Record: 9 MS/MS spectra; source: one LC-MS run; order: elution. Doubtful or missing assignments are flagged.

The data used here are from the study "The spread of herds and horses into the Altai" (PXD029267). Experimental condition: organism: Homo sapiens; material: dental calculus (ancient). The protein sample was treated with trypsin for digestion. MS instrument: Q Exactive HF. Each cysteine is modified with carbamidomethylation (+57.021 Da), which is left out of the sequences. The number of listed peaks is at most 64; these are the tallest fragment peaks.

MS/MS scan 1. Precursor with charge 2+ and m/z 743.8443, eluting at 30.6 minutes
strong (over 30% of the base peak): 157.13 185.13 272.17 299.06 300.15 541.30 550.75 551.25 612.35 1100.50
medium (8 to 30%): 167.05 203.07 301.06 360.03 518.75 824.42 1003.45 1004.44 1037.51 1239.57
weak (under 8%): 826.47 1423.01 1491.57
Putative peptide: no reliable match

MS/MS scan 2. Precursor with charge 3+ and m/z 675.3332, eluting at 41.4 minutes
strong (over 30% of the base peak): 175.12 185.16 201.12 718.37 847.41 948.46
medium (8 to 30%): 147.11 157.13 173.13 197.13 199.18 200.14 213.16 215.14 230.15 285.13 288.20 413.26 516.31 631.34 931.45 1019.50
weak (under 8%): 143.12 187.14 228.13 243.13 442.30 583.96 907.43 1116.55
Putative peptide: TKIVCTM(+15.99)GPATESDEVLR isolated at M+1 (confident, 99%)
Assigned peaks: 175.12 = y1 | 288.20 = y2 | 516.31 = y4 | 631.34 = y5 | 718.37 = y6 | 847.41 = y7 | 948.46 = y8 | 1019.50 = y9 | 1116.55 = y10 | 230.15 = b2 | 442.30 = b4 | 907.43 = b8 | 185.16 = IV-CO internal | 213.16 = IV internal

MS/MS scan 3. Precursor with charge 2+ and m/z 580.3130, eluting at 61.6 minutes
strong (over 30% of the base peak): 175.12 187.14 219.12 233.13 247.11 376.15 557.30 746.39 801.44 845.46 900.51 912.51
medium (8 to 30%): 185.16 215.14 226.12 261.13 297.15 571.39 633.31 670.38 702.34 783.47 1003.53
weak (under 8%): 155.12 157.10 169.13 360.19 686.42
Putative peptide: M(+15.99)VEILPGLDR isolated at M+1 (confident, 99%)
Assigned peaks: 175.12 = y1 | 557.30 = y5 | 670.38 = y6 | 783.47 = y7 | 912.51 = y8 | 247.11 = b2 | 376.15 = b3 | 219.12 = a2

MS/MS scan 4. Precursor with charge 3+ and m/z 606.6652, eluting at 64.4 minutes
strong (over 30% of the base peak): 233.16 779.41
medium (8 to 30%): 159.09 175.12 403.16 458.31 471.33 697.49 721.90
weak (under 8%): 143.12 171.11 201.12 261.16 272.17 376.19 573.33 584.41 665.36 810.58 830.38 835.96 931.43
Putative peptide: FIDLTREQ(+0.98)QLDVIAR (tentative, 50%) / FIDLTREQQ(+0.98)LDVIAR (tentative, 45%)
Assigned peaks for the leading candidate: 175.12 = y1 | 458.31 = y4 | 573.33 = y5 | 665.36 = y11^2+ | 721.90 = y12^2+ | 779.41 = y13^2+ | 835.96 = y14^2+ | 261.16 = b2 | 376.19 = b3 | 233.16 = a2

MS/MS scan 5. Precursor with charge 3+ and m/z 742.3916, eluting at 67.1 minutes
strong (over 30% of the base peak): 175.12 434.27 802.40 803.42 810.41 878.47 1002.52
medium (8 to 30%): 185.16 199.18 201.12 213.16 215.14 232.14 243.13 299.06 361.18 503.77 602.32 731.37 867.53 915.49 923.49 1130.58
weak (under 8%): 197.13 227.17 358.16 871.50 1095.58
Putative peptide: RPELDAQLVAQSIAEQLEGR isolated at M+2 (tentative, 50%) / RPELDAQLVAQ(+0.98)SIAEQLEGR isolated at M+1 (doubtful, 35%)
Assigned peaks for the leading candidate: 175.12 = y1 | 232.14 = y2 | 361.18 = y3 | 602.32 = y5 | 731.37 = y6 | 802.40 = y7 | 915.49 = y8 | 1002.52 = y9 | 1130.58 = y10 | 810.41 = b7 | 923.49 = b8 | 185.16 = LV-CO internal | 201.12 = SI internal | 213.16 = LV internal | 215.14 = EL-CO internal | 243.13 = EL internal | 358.16 = ELD internal

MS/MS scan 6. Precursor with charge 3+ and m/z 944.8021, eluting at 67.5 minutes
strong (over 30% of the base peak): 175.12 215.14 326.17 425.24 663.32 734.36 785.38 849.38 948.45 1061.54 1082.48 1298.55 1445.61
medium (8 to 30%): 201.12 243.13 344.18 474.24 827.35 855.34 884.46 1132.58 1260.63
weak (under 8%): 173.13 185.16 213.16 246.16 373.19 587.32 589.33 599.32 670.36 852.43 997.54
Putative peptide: IVCTIGPVTDSSEQVQALVDAGMDVAR isolated at M+1 (tentative, 40%) / VTCLPWNDEPLAAETSLM(+15.99)KEELLR isolated at M+1 (doubtful, 5%)
Assigned peaks for the leading candidate: 175.12 = y1 | 246.16 = y2 | 213.16 = b2 | 373.19 = b3 | 474.24 = b4 | 587.32 = b5 | 185.16 = a2

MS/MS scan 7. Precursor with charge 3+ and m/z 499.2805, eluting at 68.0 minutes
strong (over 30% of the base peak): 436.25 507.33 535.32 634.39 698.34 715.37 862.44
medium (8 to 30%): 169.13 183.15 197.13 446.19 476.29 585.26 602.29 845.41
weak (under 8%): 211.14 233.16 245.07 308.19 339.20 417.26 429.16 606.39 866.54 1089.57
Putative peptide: VPPLGAVFLRPSQ(+0.98)N (fairly confident, 85%) / VPPLGAVFLRPSQN(+0.98) (doubtful, 10%)
Assigned peaks for the leading candidate: 446.19 = y4 | 602.29 = y5 | 715.37 = y6 | 862.44 = y7 | 1089.57 = y10 | 197.13 = b2 | 535.32 = b6 | 634.39 = b7 | 245.07 = y2-NH3 | 429.16 = y4-NH3 | 585.26 = y5-NH3 | 698.34 = y6-NH3 | 845.41 = y7-NH3 | 169.13 = a2 | 507.33 = a6 | 606.39 = a7 | 183.15 = PL-CO internal | 211.14 = PL internal | 308.19 = PPL internal | 339.20 = PLGA internal | 417.26 = FLR internal | 436.25 = PPLGA internal

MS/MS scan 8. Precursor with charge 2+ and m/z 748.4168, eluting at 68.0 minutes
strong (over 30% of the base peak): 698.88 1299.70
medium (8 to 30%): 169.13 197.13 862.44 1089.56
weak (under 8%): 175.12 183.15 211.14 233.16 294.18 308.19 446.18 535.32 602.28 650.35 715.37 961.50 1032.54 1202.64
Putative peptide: VPPLGAVFLRPSQN(+0.98) (leaning, 80%) / VPPLGAVFLRPSQ(+0.98)N (doubtful, 15%)
Assigned peaks for the leading candidate: 446.18 = y4 | 602.28 = y5 | 715.37 = y6 | 862.44 = y7 | 961.50 = y8 | 1032.54 = y9 | 1089.56 = y10 | 1202.64 = y11 | 1299.70 = y12 | 650.35 = y12^2+ | 698.88 = y13^2+ | 197.13 = b2 | 294.18 = b3 | 535.32 = b6 | 169.13 = a2 | 183.15 = PL-CO internal | 211.14 = PL internal | 308.19 = PPL internal

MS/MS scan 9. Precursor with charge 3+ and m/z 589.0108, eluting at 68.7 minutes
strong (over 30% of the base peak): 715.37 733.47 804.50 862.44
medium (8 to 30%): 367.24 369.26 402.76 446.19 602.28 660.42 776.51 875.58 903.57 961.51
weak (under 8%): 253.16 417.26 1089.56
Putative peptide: LRVPPLGAVFLRPSQN(+0.98) (leaning, 75%) / LRVPPLGAVFLRPSQ(+0.98)N (doubtful, 20%)
Assigned peaks for the leading candidate: 446.19 = y4 | 602.28 = y5 | 715.37 = y6 | 862.44 = y7 | 961.51 = y8 | 1089.56 = y10 | 369.26 = b3 | 733.47 = b7 | 367.24 = b7^2+ | 804.50 = b8 | 402.76 = b8^2+ | 903.57 = b9 | 660.42 = b12^2+ | 253.16 = b2-NH3 | 776.51 = a8 | 875.58 = a9 | 417.26 = FLR internal